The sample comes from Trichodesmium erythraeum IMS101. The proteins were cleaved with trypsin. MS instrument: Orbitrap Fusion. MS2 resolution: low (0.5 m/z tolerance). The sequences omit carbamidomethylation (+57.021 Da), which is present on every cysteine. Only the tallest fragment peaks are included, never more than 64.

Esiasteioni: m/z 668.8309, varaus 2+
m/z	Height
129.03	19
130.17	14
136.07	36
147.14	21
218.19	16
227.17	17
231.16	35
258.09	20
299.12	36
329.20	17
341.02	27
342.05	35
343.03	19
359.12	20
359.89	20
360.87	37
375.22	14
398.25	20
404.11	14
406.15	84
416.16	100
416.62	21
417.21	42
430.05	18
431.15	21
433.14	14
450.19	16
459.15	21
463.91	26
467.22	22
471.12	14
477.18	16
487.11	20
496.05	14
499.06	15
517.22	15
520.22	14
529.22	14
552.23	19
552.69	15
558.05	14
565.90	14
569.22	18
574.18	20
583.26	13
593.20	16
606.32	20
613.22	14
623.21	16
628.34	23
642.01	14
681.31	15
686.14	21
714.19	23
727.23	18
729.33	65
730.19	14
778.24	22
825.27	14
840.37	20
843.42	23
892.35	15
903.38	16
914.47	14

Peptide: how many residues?
Length: 12 residues.

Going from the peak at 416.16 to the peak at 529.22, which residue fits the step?
The gap is 113.06, which matches leucine or isoleucine (L/I), residue mass 113.08.

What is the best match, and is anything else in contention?
QFM[+15.9949]AEANIPTAK
P(correct): 99%

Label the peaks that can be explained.
y1-H2O	129.03
y1	147.14
y2	218.19
b2-H2O	258.09
y4-H2O	398.25
b3-NH3	406.15
y4	416.16
b4-NH3	477.18
y5	529.22
b5-NH3	606.32
b5	623.21
y7	714.19
y8	843.42
b8-H2O	903.38
y9	914.47

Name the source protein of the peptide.
Phosphoribosylamine--glycine ligase (purD, Q115R3), residues 110 to 121.

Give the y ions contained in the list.
y1, y2, y4, y5, y7, y8 and y9.

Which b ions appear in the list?
b5.

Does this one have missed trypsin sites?
None were missed.